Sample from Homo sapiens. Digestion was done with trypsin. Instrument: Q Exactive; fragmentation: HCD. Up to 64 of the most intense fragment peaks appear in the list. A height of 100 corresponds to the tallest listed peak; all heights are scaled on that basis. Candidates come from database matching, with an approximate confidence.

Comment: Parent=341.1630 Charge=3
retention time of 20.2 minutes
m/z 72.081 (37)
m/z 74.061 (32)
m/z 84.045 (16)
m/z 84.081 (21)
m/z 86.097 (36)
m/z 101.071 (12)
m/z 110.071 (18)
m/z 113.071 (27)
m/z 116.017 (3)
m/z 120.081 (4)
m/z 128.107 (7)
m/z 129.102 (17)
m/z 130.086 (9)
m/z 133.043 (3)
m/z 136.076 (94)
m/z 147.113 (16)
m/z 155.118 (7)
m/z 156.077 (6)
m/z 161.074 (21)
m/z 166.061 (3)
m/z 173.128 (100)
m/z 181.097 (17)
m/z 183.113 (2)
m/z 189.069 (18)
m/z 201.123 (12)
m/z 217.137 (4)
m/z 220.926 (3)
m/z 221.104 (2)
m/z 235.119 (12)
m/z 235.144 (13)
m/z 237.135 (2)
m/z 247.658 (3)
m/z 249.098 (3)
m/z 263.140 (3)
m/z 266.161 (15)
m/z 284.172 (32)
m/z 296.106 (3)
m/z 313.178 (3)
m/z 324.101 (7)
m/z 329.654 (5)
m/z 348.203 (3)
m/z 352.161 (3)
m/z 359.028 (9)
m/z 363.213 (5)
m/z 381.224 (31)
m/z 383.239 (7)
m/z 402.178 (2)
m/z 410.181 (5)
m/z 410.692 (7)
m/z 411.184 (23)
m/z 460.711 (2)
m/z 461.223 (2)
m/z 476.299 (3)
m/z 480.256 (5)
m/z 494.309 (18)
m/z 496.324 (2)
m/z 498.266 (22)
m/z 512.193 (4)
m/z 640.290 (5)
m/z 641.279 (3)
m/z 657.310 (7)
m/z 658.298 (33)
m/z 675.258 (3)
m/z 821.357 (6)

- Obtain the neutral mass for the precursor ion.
  1020.467 Da, the result of (m/z minus 1.00728) times 3.

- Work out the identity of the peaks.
  - y1, 147.11
- y1 2+, 74.06
- y2, 284.17
- y3, 383.24
- y4, 498.27
- y5, 658.30
- y5 2+, 329.65
- y6, 821.36
- y6 2+, 411.18
- b2, 201.12
- y1-H2O, 129.10
- y1-NH3, 130.09
- y2-H2O, 266.16
- y4-H2O, 480.26
- b2-H2O, 183.11
- a2, 173.13
- internal VY-CO, 235.14
- internal VH, 237.14
- internal VY, 263.14
- internal YC[+57.0215]-CO, 296.11
- internal YC[+57.0215], 324.10
- internal N[+0.9840]VH, 352.16
- internal C[+57.0215]N[+0.9840]VH, 512.19
- immonium V, 72.08
- immonium K-NH3, 84.08
- immonium H, 110.07
- immonium C(cam), 133.04
- immonium Y, 136.08

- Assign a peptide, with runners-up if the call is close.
  TVYC[+57.0215]N[+0.9840]VHK
Reliability: secure

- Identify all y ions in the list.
  y1, y2, y3, y4, y5 and y6.